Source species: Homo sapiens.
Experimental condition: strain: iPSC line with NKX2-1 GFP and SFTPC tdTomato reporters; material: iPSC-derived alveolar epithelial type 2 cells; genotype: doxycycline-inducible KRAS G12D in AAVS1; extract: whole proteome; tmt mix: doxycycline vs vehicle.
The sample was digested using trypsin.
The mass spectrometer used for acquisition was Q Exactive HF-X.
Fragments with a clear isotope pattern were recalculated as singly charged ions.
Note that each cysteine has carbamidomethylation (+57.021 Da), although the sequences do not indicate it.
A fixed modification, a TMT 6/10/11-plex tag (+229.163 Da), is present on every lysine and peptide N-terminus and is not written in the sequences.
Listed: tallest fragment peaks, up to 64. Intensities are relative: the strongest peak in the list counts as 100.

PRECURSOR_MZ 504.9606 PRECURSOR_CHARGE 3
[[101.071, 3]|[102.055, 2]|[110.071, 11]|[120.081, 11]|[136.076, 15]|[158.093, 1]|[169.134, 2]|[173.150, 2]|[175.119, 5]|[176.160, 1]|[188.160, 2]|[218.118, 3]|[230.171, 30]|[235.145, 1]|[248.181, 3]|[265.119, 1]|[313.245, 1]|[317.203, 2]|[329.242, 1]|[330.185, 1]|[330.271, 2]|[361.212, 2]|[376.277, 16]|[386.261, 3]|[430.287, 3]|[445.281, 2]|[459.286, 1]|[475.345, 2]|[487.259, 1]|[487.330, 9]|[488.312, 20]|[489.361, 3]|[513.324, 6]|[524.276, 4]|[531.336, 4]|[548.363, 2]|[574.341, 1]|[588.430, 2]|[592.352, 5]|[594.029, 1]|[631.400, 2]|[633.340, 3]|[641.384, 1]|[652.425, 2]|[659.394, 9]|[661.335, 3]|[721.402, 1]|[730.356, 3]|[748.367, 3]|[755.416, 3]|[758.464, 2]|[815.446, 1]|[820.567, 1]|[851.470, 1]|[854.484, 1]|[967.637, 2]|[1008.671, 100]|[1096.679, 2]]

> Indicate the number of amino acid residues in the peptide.
Length: 9 residues.

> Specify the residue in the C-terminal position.
Lysine, i.e. K.

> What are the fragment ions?
376.277 y(1) +K; 592.352 y(3) +ES; 755.416 y(4) +Y; 854.484 y(5) +V; 317.203 b(1) +S; 430.287 b(2) +L; 531.336 b(3) +T; 659.394 b(4) +Q; 758.464 b(5) +V; 574.341 y(3)-H2O; 513.324 b(3)-H2O; 641.384 b(4)-H2O; 631.400 a(4); 101.071 immonium Q; 102.055 immonium E; 136.076 immonium Y; 230.171 intact tag

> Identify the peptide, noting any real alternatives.
1. SLTQVYESK (confidence 0.99)

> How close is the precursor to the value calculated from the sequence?
The m/z should be 504.9606 in theory, so the error is -0.1 ppm.

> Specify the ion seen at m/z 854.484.
Assignment for m/z 854.484: y(5), i.e. the last 5 residues (VYESK), charge 1+.

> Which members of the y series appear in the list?
y1, y3, y4 and y5.

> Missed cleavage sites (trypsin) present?
There are none.